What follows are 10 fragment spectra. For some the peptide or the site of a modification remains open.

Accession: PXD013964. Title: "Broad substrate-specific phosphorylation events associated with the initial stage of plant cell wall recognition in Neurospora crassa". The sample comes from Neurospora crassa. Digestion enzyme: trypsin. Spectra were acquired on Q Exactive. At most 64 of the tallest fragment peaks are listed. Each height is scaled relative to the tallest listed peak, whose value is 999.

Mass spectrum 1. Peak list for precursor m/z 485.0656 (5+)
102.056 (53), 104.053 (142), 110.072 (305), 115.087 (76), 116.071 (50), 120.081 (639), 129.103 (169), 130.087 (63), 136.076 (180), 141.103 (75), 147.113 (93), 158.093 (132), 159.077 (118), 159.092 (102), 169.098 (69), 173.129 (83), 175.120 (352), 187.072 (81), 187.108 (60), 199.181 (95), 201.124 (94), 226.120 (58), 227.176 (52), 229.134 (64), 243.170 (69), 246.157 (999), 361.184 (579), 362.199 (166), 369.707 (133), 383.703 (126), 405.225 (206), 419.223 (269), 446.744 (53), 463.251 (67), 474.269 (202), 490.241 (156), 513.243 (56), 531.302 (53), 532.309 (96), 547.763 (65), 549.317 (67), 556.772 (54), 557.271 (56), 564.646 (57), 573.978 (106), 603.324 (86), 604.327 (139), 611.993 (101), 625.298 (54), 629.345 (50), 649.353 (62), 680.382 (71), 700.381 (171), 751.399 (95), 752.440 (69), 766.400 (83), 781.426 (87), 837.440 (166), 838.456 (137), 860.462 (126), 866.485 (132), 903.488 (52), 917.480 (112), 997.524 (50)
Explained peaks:
- y1, 175.120
- y2, 246.157
- y3, 361.184
- y4, 474.269
- b2, 169.098
- b6, 700.381
- b7, 837.440
- b7++, 419.223
- b10++, 556.772
- b15++, 860.462
- b15+++, 573.978
- b16++, 917.480
- b16+++, 611.993
- y1-NH3, 158.093
- b10-H2O++, 547.763
- a2, 141.103
- internal DA-CO, 159.077
- internal SL-CO, 173.129
- internal DA, 187.072
- internal LL-CO, 199.181
- internal SL, 201.124
- internal PQ, 226.120
- internal LL, 227.176
- internal PFRVE, 629.345
- internal PFRVEH, 766.400
- Imm-E, 102.056
- Imm-M, 104.053
- Imm-H, 110.072
- Imm-F, 120.081
- b10++ isotope, 557.271
Shortlist:
1) APFRVEHMGSLLRPQNLLDAR as its M+1 isotope	98%
Taxon: Neurospora crassa

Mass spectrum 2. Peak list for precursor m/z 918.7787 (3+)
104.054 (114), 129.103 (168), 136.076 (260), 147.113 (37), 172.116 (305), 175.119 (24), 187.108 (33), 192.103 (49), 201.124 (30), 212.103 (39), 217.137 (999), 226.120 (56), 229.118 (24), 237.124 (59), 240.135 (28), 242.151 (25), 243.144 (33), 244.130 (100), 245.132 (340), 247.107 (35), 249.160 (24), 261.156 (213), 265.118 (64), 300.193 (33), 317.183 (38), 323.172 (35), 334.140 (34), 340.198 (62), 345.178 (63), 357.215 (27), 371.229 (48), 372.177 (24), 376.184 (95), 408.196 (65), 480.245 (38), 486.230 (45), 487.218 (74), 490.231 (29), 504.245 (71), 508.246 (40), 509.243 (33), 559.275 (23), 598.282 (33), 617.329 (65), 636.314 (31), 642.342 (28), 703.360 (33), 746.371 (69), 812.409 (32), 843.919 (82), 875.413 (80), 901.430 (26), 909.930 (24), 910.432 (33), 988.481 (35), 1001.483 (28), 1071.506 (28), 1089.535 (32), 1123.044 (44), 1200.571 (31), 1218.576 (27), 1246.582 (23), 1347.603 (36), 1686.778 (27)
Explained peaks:
- y1, 147.113
- y2, 261.156
- y3, 376.184
- y4, 504.245
- y5, 617.329
- y6, 746.371
- y7, 875.413
- y8, 988.481
- y9, 1089.535
- y10, 1218.576
- y14++, 843.919
- y15++, 901.430
- y17++, 1001.483
- y20++, 1123.044
- b2, 245.132
- b3, 408.196
- b4, 509.243
- y1-H2O, 129.103
- y2-H2O, 243.144
- y2-NH3, 244.130
- y4-H2O, 486.230
- y4-NH3, 487.218
- y10-H2O, 1200.571
- y22-NH3++, 1246.582
- a2, 217.137
- internal IS, 201.124
- internal PN, 212.103
- internal YT-CO, 237.124
- internal LQ, 242.151
- internal YT-H2O, 247.107
- internal YT, 265.118
- internal VIS, 300.193
- internal PNK, 340.198
- internal TSGV, 345.178
- internal SGVI, 357.215
- internal LEE, 372.177
- internal PNKEE, 598.282
- Imm-M, 104.054
- Imm-Y, 136.076
Shortlist:
1) MIYTSGVISDPNKEETLEELQDNK as its M+1 isotope	99%
Taxon: Neurospora crassa

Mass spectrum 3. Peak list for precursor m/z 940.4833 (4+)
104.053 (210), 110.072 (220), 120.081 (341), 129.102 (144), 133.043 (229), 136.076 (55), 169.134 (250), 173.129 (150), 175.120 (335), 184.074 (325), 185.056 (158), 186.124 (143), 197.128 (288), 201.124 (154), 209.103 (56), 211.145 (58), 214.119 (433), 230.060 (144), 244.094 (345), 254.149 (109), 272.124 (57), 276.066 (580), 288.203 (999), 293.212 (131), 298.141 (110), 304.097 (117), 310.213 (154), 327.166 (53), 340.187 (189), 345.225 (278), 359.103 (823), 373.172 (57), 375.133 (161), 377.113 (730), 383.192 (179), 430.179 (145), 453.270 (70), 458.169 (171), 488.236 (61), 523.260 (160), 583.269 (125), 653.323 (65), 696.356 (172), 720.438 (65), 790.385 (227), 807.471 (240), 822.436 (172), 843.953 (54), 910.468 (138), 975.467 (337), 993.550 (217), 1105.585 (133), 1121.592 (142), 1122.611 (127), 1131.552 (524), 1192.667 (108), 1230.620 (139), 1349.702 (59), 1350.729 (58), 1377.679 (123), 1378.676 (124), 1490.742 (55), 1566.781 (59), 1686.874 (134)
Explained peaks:
- y1, 175.120
- y2, 288.203
- y5, 653.323
- y5++, 327.166
- y6, 790.385
- y8, 975.467
- y8++, 488.236
- y10, 1131.552
- y11, 1230.620
- y12, 1377.679
- y15, 1686.874
- y15++, 843.953
- b2, 276.066
- b3, 377.113
- b3-H2O, 359.103
- b4-H2O, 458.169
- a1, 133.043
- internal VP-CO, 169.134
- internal TV-CO, 173.129
- internal NV-CO, 186.124
- internal VP, 197.128
- internal TV, 201.124
- internal HA, 209.103
- internal NV, 214.119
- internal VGD, 272.124
- internal GDM, 304.097
- internal PVL, 310.213
- internal DTVG, 373.172
- Imm-M, 104.053
- Imm-H, 110.072
- Imm-F, 120.081
- Imm-Y, 136.076
- y12 isotope, 1378.676
Shortlist:
1) C(+57.02)DTVGDMVGTIVSIVHATNVPVLFVGVGQHYSDLR as its M+3 isotope	75%
2) C(+57.02)DTVGDMVGTIVSIVHATN(+0.98)VPVLFVGVGQHYSDLR as its M+2 isotope	15%
The 1 Da shift has two readings: isotope or deamidation.
Taxon: Neurospora crassa

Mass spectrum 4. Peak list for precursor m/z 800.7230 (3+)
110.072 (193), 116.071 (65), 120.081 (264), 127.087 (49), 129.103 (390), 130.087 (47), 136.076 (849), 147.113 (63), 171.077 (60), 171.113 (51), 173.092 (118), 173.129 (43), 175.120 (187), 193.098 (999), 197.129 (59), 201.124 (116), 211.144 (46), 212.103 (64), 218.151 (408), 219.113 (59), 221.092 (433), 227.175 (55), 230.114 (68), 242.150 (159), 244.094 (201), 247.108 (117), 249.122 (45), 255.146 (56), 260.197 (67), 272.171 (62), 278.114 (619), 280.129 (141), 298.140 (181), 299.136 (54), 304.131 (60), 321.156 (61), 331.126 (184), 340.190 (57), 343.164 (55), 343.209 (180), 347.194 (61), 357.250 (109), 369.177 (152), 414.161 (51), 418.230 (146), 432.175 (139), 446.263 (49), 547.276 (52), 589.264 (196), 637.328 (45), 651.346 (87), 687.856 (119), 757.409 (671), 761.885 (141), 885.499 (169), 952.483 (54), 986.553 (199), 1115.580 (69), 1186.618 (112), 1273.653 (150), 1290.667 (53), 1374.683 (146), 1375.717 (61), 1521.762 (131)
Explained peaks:
- y1, 147.113
- y3, 347.194
- y4, 418.230
- y5, 547.276
- y7, 757.409
- y8, 885.499
- y9, 986.553
- y10, 1115.580
- y11, 1186.618
- y12, 1273.653
- y12++, 637.328
- y13++, 687.856
- y14, 1521.762
- b2, 221.092
- b3, 278.114
- y1-H2O, 129.103
- y1-NH3, 130.087
- a2, 193.098
- internal AT, 173.092
- internal PL, 211.144
- internal GAT-H2O, 212.103
- internal GAT, 230.114
- internal NE, 244.094
- internal FT, 249.122
- internal SNE, 331.126
- internal NEV, 343.164
- internal TSNE, 432.175
- Imm-F, 120.081
- Imm-Y, 136.076
Shortlist:
1) GYGATSNEVFTSAETKPLEAE(+14.02)GK	35%
2) another sequence or form	65%

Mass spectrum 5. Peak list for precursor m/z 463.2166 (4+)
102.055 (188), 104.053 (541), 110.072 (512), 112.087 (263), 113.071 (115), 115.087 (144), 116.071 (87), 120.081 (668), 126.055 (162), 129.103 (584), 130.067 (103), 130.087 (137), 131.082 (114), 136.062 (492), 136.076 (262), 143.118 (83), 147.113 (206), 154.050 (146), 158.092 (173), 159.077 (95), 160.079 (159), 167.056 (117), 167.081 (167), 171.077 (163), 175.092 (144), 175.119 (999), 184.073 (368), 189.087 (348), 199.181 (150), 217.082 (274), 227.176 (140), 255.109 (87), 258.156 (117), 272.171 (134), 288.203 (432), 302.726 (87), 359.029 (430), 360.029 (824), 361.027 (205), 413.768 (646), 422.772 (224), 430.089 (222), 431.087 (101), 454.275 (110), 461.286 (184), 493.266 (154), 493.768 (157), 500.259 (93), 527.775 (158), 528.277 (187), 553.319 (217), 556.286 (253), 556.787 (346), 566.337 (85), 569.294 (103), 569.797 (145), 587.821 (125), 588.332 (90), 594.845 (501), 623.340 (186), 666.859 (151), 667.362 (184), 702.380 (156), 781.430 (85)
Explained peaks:
- y1, 175.119
- y4, 500.259
- y7, 781.430
- y10++, 553.319
- b2, 217.082
- y1-NH3, 158.092
- y2-H2O, 258.156
- y6-NH3, 667.362
- y11-H3PO4++, 587.821
- y12-H3PO4++, 623.340
- y13-H3PO4++, 666.859
- y14-H3PO4++, 702.380
- a2, 189.087
- Imm-E, 102.055
- Imm-M, 104.053
- Imm-H, 110.072
- Imm-R-NH3, 112.087
Shortlist:
1) SEMASAS(+79.97)PARPALSHTR as its M+1 isotope	85%
2) another sequence or form	15%
Taxon: Neurospora crassa

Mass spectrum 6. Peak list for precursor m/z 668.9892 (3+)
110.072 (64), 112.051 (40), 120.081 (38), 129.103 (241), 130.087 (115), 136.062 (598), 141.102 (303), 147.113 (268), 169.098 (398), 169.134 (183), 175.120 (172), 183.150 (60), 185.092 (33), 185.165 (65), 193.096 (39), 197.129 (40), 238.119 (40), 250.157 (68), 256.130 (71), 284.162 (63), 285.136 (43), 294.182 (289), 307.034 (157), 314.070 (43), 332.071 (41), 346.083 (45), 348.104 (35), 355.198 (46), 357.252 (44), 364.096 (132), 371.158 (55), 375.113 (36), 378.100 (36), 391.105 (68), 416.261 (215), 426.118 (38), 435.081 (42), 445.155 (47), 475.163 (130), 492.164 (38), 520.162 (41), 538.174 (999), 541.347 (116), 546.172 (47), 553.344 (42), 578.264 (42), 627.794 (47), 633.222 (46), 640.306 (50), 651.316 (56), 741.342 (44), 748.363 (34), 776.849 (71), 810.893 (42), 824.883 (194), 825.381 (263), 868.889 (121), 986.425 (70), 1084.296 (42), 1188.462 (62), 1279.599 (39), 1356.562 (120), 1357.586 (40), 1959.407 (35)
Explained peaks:
- y1, 147.113
- y2, 294.182
- y7, 651.316
- y8, 748.363
- y14, 1279.599
- y14++, 640.306
- y17++, 776.849
- y18++, 825.381
- y19++, 868.889
- b2, 169.098
- b4, 355.198
- b17++, 741.342
- y1-H2O, 129.103
- y1-NH3, 130.087
- b3-H2O, 250.157
- a2, 141.102
- internal SPA-H2O, 238.119
- internal SPA, 256.130
- internal PVS, 284.162
- internal PASD, 371.158
- Imm-F, 120.081
Shortlist:
1) APVSPASDGGSSSRPGAGGDFK as its M+1 isotope	90%
Taxon: Neurospora crassa

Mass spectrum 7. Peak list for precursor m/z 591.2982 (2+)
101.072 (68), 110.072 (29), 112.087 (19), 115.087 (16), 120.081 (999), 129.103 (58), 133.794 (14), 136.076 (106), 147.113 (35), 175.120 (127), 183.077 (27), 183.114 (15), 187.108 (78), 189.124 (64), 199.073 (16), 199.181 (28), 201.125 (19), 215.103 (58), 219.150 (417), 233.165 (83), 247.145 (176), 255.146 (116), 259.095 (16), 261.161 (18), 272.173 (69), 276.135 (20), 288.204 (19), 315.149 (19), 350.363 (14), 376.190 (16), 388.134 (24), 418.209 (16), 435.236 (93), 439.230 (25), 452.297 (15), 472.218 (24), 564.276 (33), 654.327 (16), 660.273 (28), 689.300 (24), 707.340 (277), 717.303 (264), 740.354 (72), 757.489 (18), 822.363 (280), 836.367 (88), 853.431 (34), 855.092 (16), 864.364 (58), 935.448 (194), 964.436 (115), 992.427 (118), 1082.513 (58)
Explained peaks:
- y1, 175.120
- y2, 272.173
- y3, 435.236
- y4, 564.276
- y5, 707.340
- y6, 822.363
- y7, 935.448
- y8, 1082.513
- b2, 247.145
- y2-NH3, 255.146
- y3-NH3, 418.209
- a2, 219.150
- internal FI-CO, 233.165
- internal DE(+14.02), 259.095
- internal FI, 261.161
- internal FID, 376.190
- internal DE(+14.02)E, 388.134
- Imm-R-NH3, 112.087
- Imm-F, 120.081
- Imm-Y, 136.076
Shortlist:
1) VFIDE(+14.02)EYPR	85%
2) VFIDEE(+14.02)YPR	5%
The peaks do not settle the modification site.
Mass error: +4.6 ppm
Taxon: Neurospora crassa

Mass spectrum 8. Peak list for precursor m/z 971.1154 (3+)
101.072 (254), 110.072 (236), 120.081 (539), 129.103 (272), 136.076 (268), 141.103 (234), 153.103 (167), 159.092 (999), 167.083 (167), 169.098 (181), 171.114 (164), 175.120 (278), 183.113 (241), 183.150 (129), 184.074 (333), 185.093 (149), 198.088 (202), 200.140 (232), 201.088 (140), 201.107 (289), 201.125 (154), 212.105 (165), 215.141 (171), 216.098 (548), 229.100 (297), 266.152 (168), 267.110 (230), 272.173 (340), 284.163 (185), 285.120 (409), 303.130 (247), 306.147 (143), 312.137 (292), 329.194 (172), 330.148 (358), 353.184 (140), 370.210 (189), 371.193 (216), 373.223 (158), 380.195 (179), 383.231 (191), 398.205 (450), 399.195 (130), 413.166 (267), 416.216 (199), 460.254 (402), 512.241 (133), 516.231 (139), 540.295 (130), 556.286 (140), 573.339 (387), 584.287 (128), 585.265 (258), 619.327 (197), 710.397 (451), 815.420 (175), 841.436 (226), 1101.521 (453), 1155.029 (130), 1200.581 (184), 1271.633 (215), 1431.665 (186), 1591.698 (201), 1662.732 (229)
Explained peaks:
- y1, 175.120
- y2, 272.173
- y3, 373.223
- y4, 460.254
- y5, 573.339
- y6, 710.397
- y7, 841.436
- y9, 1101.521
- y10, 1200.581
- y11, 1271.633
- y12, 1431.665
- y13, 1591.698
- y14, 1662.732
- y20++, 1155.029
- b2, 216.098
- b3, 303.130
- b4, 416.216
- b2-H2O, 198.088
- b3-H2O, 285.120
- b4-H2O, 398.205
- b4-NH3, 399.195
- b5-H2O, 584.287
- b5-NH3, 585.265
- a1, 101.072
- internal GL, 171.114
- internal SL-H2O, 183.113
- internal PM-CO, 201.107
- internal SL, 201.125
- internal PM, 229.100
- internal TFG, 306.147
- internal PMT-H2O, 312.137
- internal PMT, 330.148
- internal WPMT, 516.231
- Imm-H, 110.072
- Imm-F, 120.081
- Imm-W, 159.092
Shortlist:
1) QSSLWPMTFGLAC(+57.02)C(+57.02)AVEMMHLSTPR as its M+1 isotope	99%
Taxon: Neurospora crassa

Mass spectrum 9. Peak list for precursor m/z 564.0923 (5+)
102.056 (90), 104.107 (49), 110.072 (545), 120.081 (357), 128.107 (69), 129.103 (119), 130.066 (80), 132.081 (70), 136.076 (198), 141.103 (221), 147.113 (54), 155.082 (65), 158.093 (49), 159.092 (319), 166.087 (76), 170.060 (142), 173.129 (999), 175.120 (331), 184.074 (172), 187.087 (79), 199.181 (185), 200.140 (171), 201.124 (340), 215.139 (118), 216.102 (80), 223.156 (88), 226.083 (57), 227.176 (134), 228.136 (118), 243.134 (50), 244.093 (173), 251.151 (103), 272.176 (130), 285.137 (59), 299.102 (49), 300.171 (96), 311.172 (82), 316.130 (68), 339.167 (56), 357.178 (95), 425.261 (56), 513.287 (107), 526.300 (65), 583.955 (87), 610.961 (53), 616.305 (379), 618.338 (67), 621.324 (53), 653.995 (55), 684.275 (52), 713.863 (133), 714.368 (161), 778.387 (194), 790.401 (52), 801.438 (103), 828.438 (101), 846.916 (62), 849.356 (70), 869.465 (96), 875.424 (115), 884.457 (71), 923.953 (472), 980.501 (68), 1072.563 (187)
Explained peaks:
- y1, 175.120
- y3, 425.261
- y7, 869.465
- y8++, 513.287
- y10++, 621.324
- y12++, 713.863
- y13++, 778.387
- y14++, 846.916
- y15++, 875.424
- y15+++, 583.955
- y16++, 923.953
- y16+++, 616.305
- y17++, 980.501
- y17+++, 653.995
- b2, 201.124
- y1-NH3, 158.093
- a2, 173.129
- internal PG, 155.082
- internal IL-CO, 199.181
- internal NI-CO, 200.140
- internal EI-CO, 215.139
- internal IH-CO, 223.156
- internal EN-H2O, 226.083
- internal IL, 227.176
- internal NI, 228.136
- internal EI, 243.134
- internal EN, 244.093
- internal IH, 251.151
- internal LW-CO, 272.176
- internal LW, 300.171
- internal WE, 316.130
- internal ENI-H2O, 339.167
- internal ENI, 357.178
- Imm-E, 102.056
- Imm-H, 110.072
- Imm-F, 120.081
- Imm-W, 159.092
- y12++ isotope, 714.368
Shortlist:
1) SILWENILPGHENATDRPAFEIHR as its M+1 isotope	95%
Taxon: Neurospora crassa

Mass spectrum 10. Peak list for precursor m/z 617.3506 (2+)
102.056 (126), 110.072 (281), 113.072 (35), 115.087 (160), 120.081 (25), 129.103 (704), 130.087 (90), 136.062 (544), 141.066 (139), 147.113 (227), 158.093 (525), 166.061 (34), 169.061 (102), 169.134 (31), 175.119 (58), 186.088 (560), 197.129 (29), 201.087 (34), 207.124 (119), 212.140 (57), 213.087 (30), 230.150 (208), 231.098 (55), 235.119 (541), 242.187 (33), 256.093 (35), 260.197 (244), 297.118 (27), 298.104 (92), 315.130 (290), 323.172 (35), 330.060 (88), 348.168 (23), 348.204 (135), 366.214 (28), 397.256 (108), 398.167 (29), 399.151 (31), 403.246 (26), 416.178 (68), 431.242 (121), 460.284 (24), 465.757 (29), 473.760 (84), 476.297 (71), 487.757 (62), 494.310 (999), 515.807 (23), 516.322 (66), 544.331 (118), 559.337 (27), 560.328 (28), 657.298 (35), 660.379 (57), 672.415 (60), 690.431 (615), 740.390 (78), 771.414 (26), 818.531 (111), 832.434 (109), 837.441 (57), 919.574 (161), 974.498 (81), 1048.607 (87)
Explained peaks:
- y1, 147.113
- y2, 260.197
- y3, 397.256
- y4, 494.310
- y6, 690.431
- y7, 818.531
- y8, 919.574
- y8++, 460.284
- y9, 1048.607
- y10++, 560.328
- b2, 186.088
- b3, 315.130
- b4, 416.178
- b7, 740.390
- b8, 837.441
- b9, 974.498
- b9++, 487.757
- y1-H2O, 129.103
- y1-NH3, 130.087
- y2-H2O, 242.187
- y4-H2O, 476.297
- y9-H2O++, 515.807
- b2-NH3, 169.061
- b3-H2O, 297.118
- b3-NH3, 298.104
- b4-H2O, 398.167
- b4-NH3, 399.151
- a2, 158.093
- internal PV-CO, 169.134
- internal PV, 197.129
- internal AE, 201.087
- internal PH-CO, 207.124
- internal TK-H2O, 212.140
- internal ET-H2O, 213.087
- internal TK, 230.150
- internal ET, 231.098
- internal PH, 235.119
- internal PHI, 348.204
- internal PVPH, 431.242
- Imm-E, 102.056
- Imm-H, 110.072
Shortlist:
1) NAETKPVPHIK	99%
Mass error: -0.9 ppm
Taxon: Neurospora crassa